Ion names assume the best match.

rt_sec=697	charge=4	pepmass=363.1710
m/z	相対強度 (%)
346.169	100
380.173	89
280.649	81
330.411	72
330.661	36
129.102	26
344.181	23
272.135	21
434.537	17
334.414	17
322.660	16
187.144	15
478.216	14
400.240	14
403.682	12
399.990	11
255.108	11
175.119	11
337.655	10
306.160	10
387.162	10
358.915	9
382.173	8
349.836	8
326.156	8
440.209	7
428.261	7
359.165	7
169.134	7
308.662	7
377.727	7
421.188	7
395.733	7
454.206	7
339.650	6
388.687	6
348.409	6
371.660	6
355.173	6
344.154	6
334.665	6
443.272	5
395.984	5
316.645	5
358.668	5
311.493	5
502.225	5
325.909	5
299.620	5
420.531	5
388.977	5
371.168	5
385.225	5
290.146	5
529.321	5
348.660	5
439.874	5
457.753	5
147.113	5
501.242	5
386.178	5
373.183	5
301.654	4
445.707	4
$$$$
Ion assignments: 306.16 is y2 +RM | 421.19 is y3 +D | 346.17 is y5++ +NR | 403.68 is y6++ +D | 454.21 is y7++ +T | 355.17 is y8+++ +R | 334.41 is y10++++ +RD | 272.14 is b2 +DR | 387.16 is b3 +D | 322.66 is b5++ +RT | 380.17 is b6++ +D | 382.17 is b9+++ +NRD | 337.66 is y5-NH3++ | 255.11 is b2-NH3 | 371.17 is b6-H2O++ | 371.66 is b6-NH3++ | 359.17 is a3 | 358.67 is prec-H2O++++ | 358.92 is prec-NH3++++ | 373.18 is int DRT | 386.18 is int DNR | 334.67 is y10++++ isotope
Best match: DRDRTDNRDRM (confidence 0.99)
Modified residues: none
Molecular formula: C53H92N24O22S
Error: +0.7 ppm
Explained intensity: 43%
Backbone bonds with an ion: 8 of 10
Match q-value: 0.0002
Protein match: Protein PRRC2C-like (LOC113493000, A0A7E5VE28)
Taxon: Trichoplusia ni
Observed mass: 1448.655 Da

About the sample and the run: Origin (species): Trichoplusia ni. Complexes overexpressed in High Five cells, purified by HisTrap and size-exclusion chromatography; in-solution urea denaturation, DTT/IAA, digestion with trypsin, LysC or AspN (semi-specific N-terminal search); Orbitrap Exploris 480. The sample: strain: High Five cells; material: purified recombinant human UBR4/KCMF1/CALM1 complex with copurified insect proteins; extract: HisTrap affinity and size-exclusion purification. Peptides were generated by digestion with Asp-N. Data were collected with HCD fragmentation on Orbitrap Exploris 480.